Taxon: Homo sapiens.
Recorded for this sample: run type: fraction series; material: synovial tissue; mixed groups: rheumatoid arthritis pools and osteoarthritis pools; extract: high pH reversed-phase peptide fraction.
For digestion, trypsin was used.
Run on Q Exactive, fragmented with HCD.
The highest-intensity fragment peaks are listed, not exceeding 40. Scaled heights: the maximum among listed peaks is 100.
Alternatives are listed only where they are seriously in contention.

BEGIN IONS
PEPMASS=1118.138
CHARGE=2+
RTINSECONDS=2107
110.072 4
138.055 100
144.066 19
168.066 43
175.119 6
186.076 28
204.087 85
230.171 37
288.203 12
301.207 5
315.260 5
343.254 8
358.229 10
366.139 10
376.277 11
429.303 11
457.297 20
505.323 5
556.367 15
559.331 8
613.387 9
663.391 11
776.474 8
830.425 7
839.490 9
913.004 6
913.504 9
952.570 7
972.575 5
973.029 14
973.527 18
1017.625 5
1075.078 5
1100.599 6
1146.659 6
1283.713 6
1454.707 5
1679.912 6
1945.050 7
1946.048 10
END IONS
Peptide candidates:
#1 [TMT6plex]-AGVVGPELHEQLLSAEK[TMT6plex]: almost certain
Modified residues: a TMT 6/10/11-plex tag on the N-terminus and a TMT 6/10/11-plex tag on K17 | Chemical formula: C94[13C]8H169N23[15N]2O30 | Monoisotopic mass: 2234.2676 Da | Taxon: Homo sapiens | Measured neutral mass: 2234.261 Da | Order not fixed by the main ion series: P6-E7, Q11-L12, S14-A15
Ions assigned: 110.072: H immonium, 230.171: cleaved tag, 301.207: b1, 358.229: b2, 376.277: y1, 429.303: a3, 457.297: b3, 505.323: y2, 556.367: b4, 559.331: y3-NH3, 613.387: b5, 663.391: y4, 776.474: y5, 839.490: b7, 952.570: b8, 1017.625: y7, 1146.659: y8, 1283.713: y9, 1679.912: y13